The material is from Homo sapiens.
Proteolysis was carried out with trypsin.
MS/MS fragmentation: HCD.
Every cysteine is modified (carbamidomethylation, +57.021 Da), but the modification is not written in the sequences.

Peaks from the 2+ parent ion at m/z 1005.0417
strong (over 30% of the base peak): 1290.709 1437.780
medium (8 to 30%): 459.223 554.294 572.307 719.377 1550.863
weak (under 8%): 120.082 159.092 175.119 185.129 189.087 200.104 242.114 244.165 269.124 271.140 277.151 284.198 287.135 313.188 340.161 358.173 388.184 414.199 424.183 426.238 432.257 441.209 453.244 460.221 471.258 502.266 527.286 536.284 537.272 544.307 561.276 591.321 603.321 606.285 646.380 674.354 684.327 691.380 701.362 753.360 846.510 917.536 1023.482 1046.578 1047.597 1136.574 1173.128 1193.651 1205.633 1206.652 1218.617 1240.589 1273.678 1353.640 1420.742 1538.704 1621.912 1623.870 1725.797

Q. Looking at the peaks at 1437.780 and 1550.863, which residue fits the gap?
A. Between the peaks lies a gap of 113.083, matching leucine or isoleucine (L/I), for which the residue mass is 113.084.

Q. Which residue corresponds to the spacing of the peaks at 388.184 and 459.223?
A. A difference of 71.039 is observed; it matches alanine (A), residue mass 71.037.

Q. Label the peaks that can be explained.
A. y1 = 175.119, y4 = 432.257, y6 = 646.380, y8 = 846.510, y9 = 917.536, y10 = 1046.578, y11 = 1193.651, y12 = 1290.709, y13 = 1437.780, y14 = 1550.863, y15 = 1621.912, b2 = 189.087, b4 = 388.184, b5 = 459.223, b6 = 572.307, b7 = 719.377, y12-NH3 = 1273.678, y13-NH3 = 1420.742, b3-H2O = 242.114, b5-H2O = 441.209, b6-H2O = 554.294, b7-H2O = 701.362, a6 = 544.307, a7 = 691.380, internal AL = 185.129, internal AQ = 200.104, internal SAQ-H2O = 269.124, internal AQA = 271.140, internal SAQ = 287.135, internal QAL = 313.188, internal SAQA = 358.173, imm F = 120.082

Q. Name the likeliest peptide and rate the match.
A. TSAQALFPFEASLLTSVAR
Estimated probability: 99%

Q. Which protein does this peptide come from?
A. Dapper homolog 2 (DACT2, Q5SW24), residues 585 to 603.